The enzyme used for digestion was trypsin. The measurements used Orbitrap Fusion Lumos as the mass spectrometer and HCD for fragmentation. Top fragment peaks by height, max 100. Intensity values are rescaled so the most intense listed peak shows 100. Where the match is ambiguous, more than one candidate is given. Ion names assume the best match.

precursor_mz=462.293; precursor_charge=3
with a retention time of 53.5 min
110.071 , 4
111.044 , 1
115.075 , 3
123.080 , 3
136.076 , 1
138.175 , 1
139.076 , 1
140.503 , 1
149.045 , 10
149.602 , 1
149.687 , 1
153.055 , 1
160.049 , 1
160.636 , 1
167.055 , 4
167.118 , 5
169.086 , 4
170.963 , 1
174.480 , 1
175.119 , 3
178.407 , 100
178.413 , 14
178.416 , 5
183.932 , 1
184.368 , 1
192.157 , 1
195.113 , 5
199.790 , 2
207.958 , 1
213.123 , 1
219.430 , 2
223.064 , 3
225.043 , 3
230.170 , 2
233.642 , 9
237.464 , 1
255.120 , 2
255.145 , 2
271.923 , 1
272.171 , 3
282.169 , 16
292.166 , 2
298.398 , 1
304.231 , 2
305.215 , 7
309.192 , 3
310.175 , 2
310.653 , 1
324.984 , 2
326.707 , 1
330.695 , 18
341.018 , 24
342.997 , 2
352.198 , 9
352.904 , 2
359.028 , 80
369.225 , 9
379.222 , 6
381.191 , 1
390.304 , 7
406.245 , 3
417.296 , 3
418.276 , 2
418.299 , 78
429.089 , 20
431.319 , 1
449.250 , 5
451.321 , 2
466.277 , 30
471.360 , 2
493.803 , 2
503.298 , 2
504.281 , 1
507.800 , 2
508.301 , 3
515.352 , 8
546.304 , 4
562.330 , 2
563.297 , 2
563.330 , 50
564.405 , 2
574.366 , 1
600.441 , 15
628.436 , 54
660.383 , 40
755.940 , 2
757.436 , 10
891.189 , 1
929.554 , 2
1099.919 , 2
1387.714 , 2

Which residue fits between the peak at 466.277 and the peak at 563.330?
It works out to 97.053, which fits proline (P) (residue mass 97.053).

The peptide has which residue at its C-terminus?
Arginine [R].

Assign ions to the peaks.
175.119 -> y1 | 272.171 -> y2 | 369.225 -> y3 | 466.277 -> y4 | 233.642 -> y4²⁺ | 563.330 -> y5 | 282.169 -> y5²⁺ | 660.383 -> y6 | 330.695 -> y6²⁺ | 757.436 -> y7 | 379.222 -> y7²⁺ | 418.299 -> b1 | 515.352 -> b2 | 628.436 -> b3 | 255.145 -> y2-NH3 | 352.198 -> y3-NH3 | 449.250 -> y4-NH3 | 546.304 -> y5-NH3 | 390.304 -> a1 | 600.441 -> a3 | 167.118 -> internal PP-CO | 195.113 -> internal PP | 292.166 -> internal PPP | 305.215 -> whole tag

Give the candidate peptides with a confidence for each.
#1 [TMTpro]-LPLPPPPPPR [confident]